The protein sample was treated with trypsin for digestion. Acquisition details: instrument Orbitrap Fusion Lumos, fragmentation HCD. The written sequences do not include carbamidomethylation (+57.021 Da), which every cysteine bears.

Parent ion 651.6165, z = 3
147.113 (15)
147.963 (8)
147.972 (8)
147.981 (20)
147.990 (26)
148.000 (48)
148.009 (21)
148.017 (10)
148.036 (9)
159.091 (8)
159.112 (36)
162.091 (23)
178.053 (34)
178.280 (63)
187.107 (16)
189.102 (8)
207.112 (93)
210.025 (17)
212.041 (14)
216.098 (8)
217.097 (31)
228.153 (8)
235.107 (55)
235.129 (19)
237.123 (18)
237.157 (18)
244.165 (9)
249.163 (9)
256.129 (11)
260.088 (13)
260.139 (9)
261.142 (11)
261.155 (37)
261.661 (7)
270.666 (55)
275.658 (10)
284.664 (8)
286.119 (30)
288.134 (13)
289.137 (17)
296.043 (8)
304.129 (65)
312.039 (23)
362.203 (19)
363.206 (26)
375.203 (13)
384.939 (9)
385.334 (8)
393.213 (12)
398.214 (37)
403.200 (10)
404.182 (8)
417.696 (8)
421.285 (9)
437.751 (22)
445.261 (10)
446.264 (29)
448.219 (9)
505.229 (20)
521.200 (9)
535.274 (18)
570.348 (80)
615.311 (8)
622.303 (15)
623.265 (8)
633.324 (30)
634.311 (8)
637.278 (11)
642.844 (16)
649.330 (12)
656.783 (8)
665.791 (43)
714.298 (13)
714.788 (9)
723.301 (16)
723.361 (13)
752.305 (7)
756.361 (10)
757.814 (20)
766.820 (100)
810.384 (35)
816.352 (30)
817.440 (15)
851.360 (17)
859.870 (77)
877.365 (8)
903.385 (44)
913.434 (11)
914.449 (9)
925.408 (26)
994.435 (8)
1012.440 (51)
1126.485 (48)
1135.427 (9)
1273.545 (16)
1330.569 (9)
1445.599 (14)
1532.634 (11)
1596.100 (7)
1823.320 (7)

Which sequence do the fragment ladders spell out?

The precursor's neutral mass is 1951.828 Da, given m/z 651.6165 and charge 3+.

We read the y series from the C-terminus, starting from water plus a proton (19.018):
y1 147.113: +128.095 = K
y 261.155: +114.042 = possibly N, or G + G
y 398.214: +137.059 = H
y 535.274: +137.060 = H
y 622.303: +87.029 = S
y 810.384: +188.081 = tentatively G + M, or S + T, order unknown
y 925.408: +115.024 = D
y 1012.440: +87.032 = S
y 1126.485: +114.045 = N
y 1273.545: +147.060 = F
y 1330.569: +57.024 = G
y 1445.599: +115.030 = D
y 1532.634: +87.035 = S
Intact peptide (MH+) less the final y ion: 420.20 = an unread stretch

Reading the b ions from the N-terminus, with a proton (1.007) as the start:
b2 235.107: +234.100 = tentatively A + Y, or F + S, or H + P, order unknown
b 623.265: +388.158 = an unread stretch

b 235.107 plus y 1532.634 differs from the neutral mass plus two protons by 186.10 = tentatively S + V, order unknown

Together the steps give [234.100 Da][186.10 Da]SDGFNSD[188.081 Da]SHH[114.042 Da]K, with each open stretch written as its mass.

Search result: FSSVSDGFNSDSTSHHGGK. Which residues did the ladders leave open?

234.100 = FS (calculated 234.100)
186.10 = SV (calculated 186.100)
188.081 = ST (calculated 188.080)
114.042 = GG (calculated 114.043)
Whole peptide: calculated 1951.830 Da, measured 1951.828.

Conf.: 99%
Assignments:
y15²⁺	766.820
a2	207.112
y17²⁺	859.870
b3-H2O	304.129
b2	235.107
y10	1012.440
y11	1126.485
y18²⁺	903.385
y13²⁺	665.791
y4	398.214
y3	261.155
y8	810.384
b2-H2O	217.097
y16²⁺	816.352
y9	925.408
y15-H2O²⁺	757.814
y5	535.274
y17-NH3²⁺	851.360
y14²⁺	723.301
y2-NH3	187.107
y12	1273.545
y6	622.303
y1	147.113
y14	1445.599
y14-H2O²⁺	714.298
internal SDG	260.088
y15	1532.634
y12²⁺	637.278
b4-H2O	403.200
y13	1330.569
y14-NH3²⁺	714.788
y13-H2O²⁺	656.783
b6	623.265
y10-H2O	994.435